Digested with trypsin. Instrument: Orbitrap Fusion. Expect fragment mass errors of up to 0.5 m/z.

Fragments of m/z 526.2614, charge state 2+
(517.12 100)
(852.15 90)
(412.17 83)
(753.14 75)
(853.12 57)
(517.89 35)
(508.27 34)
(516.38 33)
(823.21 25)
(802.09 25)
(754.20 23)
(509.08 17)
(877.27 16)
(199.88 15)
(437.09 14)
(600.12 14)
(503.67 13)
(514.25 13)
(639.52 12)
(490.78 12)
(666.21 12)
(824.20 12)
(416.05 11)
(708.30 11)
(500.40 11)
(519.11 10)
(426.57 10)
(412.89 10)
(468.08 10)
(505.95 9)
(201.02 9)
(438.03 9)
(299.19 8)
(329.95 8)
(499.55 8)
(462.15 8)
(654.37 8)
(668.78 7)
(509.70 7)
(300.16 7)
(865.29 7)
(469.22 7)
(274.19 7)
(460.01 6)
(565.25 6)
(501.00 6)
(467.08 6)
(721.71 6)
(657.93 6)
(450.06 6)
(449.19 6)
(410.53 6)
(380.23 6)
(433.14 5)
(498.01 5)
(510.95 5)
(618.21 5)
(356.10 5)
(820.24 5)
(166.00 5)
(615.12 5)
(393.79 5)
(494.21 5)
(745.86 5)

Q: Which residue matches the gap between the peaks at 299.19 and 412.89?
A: The gap equals 113.70 and corresponds to asparagine (N), which has a residue mass of 114.04.

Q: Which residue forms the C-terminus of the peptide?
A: Arginine (R).

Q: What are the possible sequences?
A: AQVNDSYVR - 0.99

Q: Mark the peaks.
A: y2 (274.19); y3 (437.09); y6 (753.14); y7 (852.15); y7++ (426.57); y8++ (490.78); b2 (199.88); b3 (299.19); b4 (412.89); b6 (615.12); b8 (877.27); b5-NH3 (510.95); p-H2O++ (517.12); y6 iso1 (754.20); y7 iso1 (853.12)

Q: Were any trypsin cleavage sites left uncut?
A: It has none.

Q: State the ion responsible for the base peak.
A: What appears at m/z 517.12 is p-H2O++, namely the whole peptide after loss of water.

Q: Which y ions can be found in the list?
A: y2, y3, y6, y7 and y8.